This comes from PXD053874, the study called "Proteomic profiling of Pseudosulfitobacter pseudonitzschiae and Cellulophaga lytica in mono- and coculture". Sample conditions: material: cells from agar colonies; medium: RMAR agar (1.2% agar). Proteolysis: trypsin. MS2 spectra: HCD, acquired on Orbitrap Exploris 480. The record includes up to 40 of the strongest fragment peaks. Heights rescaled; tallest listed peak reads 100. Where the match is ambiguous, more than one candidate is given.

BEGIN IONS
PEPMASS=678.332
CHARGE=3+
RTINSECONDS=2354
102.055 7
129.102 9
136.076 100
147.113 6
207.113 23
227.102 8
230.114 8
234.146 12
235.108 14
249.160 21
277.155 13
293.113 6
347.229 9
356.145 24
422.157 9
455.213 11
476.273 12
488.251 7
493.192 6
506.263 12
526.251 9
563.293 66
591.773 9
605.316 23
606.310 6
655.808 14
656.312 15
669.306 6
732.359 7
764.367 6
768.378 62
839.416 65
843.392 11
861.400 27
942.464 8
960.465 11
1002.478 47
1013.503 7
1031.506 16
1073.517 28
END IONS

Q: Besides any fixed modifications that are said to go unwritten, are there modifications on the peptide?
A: No reportable modification.

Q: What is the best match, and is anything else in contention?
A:
1. LYTQPEEVAYAYEELSK (prob. 0.99)

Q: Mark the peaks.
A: 102.055 imm E, 129.102 y1-H2O, 136.076 imm Y, 147.113 y1, 207.113 internal-AY-CO, 227.102 internal-PE, 230.114 internal-TQ, 234.146 y2, 235.108 internal-AY, 249.160 a2, 277.155 b2, 293.113 internal-YE, 347.229 y3, 356.145 internal-PEE, 422.157 internal-YEE, 455.213 internal-PEEV, 476.273 y4, 488.251 b4-H2O, 493.192 internal-AYEE, 506.263 b4, 526.251 internal-PEEVA, 605.316 y5, 732.359 b6, 764.367 y13^2, 768.378 y6, 839.416 y7, 843.392 b7-H2O, 861.400 b7, 942.464 b8-H2O, 960.465 b8, 1002.478 y8, 1013.503 b9-H2O, 1031.506 b9, 1073.517 y9